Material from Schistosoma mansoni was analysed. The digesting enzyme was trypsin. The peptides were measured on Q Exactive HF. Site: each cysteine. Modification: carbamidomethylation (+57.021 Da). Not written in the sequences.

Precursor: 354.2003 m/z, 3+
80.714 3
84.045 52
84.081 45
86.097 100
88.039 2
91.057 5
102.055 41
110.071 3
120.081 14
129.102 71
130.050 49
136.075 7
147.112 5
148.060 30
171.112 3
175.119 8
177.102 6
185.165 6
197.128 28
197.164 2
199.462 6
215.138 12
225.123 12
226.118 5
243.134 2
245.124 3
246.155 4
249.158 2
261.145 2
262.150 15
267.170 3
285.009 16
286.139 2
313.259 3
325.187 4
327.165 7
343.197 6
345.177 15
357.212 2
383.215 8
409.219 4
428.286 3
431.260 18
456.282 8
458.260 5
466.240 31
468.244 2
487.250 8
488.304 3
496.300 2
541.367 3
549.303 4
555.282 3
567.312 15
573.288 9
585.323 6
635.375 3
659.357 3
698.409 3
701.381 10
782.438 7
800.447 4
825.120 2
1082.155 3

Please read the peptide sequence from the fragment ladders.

Charge 3+ and m/z 354.2003 put the neutral mass of the precursor at 1059.579 Da.

From a start of water plus a proton (19.018), the y ions read from the C-terminal end:
y1 148.060: +129.042 = E
y2 261.145: +113.085 = L/I
y4 488.304: +227.159 = perhaps K + V (order unknown)
Subtracting the last y ion from MH+: 572.28 = a stretch of undetermined residues

b ladder as read from the N-terminus, with a proton (1.007) as the base:
b 345.177: +344.170 = a stretch of undetermined residues
b 458.260: +113.083 = L/I
b 573.288: +115.028 = D
b 701.381: +128.093 = K
b 800.447: +99.066 = V
Interval from the last b ion to the full peptide (MH+ less H2O): 242.13 = perhaps E + L/I, or K + N (order unknown)

Sequence with mass gaps: {344.170}LDKVLE. Each L may be isoleucine.

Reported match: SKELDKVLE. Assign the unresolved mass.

The gap of 344.170 is SKE, calculated 344.170.
The peptide's calculated mass is 1059.581 Da.

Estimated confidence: confident
Peak annotations: {"84.05": "E-H2O immonium", "84.08": "K-NH3 immonium", "86.10": "L/I immonium", "88.04": "D immonium", "102.06": "E immonium", "130.05": "y1-H2O", "148.06": "y1", "243.13": "y2-H2O", "261.15": "y2", "327.17": "b3-H2O", "343.20": "int. DKV", "345.18": "b3", "357.21": "int. LDK", "456.28": "int. LDKV", "458.26": "b4", "488.30": "y4", "555.28": "b5-H2O", "573.29": "b5", "585.32": "y5-H2O", "698.41": "y6-H2O", "701.38": "b6", "782.44": "b7-H2O", "800.45": "b7"}